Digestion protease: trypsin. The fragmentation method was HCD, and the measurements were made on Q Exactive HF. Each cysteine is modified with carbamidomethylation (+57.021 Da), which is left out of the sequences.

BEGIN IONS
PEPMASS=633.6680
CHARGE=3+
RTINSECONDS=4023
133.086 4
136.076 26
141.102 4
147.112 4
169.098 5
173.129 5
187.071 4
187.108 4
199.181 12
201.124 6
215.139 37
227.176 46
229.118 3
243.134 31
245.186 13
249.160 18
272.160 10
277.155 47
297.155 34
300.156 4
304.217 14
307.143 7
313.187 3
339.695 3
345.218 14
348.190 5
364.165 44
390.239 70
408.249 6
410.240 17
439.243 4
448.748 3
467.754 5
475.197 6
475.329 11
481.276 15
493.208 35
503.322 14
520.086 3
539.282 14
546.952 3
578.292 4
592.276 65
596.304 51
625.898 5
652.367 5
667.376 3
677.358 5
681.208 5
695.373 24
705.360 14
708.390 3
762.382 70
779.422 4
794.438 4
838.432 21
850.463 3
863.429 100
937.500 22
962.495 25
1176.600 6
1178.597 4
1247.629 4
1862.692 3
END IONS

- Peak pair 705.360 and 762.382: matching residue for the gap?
  It works out to 57.022, which fits glycine (G) (residue mass 57.021).

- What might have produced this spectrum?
  1. LEPAQLADVVTGIVEGCK: near certain

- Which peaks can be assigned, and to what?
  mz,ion
863.429,y(8)
762.382,y(7)
592.276,y(5)
596.304,int(PAQLAD)
364.165,y(3)
215.139,a(2)
493.208,y(4)
297.155,int(PAQ)
243.134,b(2)
962.495,y(9)
937.500,b(9)
838.432,b(8)
410.240,int(PAQL)
481.276,int(PAQLA)
705.360,y(6)
539.282,b(5)
272.160,int(TGI)
307.143,y(2)
201.124,int(VT)
1176.600,y(11)
475.197,y(4)-H2O
652.367,b(6)
173.129,int(VT-CO)
169.098,int(PA)
300.156,int(LAD)
1247.629,y(12)
147.112,y(1)
187.071,int(AD)
141.102,int(PA-CO)
229.118,int(VE)
313.187,int(AQL)